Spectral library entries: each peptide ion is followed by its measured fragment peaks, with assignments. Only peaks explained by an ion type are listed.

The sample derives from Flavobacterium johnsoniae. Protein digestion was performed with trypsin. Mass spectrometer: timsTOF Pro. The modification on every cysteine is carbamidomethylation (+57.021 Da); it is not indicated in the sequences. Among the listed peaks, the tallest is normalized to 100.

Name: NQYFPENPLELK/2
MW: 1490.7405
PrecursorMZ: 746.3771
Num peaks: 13
226.083 4 b2-NH3
243.109 10 b2
389.146 5 b3-NH3
406.172 36 b3
525.249 4 a4
553.240 14 b4
599.382 10 y5
842.462 6 y7
939.509 100 y8
1086.584 51 y9
1103.524 2 b9
1249.642 15 y10
1250.645 16 y10 M+1
Reliability: 99%

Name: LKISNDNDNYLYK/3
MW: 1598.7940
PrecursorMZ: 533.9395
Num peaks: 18
310.173 74 y2
423.260 44 y3
442.301 17 b4
538.334 16 b5-H2O
556.347 39 b5
569.288 24 y4-NH3
586.324 100 y4
671.376 33 b6
683.333 18 y5-NH3
700.370 69 y5
718.344 17 b12-H2O++
797.377 17 y6-H2O
798.367 35 y6-NH3
815.392 100 y6
912.402 50 y7-NH3
929.436 33 y7
1469.685 44 y12-NH3
1486.712 96 y12
Reliability: 99%

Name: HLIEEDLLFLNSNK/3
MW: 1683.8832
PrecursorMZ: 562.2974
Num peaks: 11
364.233 8 b3
462.231 7 y4
493.281 17 b4
575.317 32 y5
622.318 15 b5
705.360 6 y6-NH3
722.384 89 y6
737.348 100 b6
835.468 11 y7
850.435 44 b7
963.518 11 b8
Reliability: 90%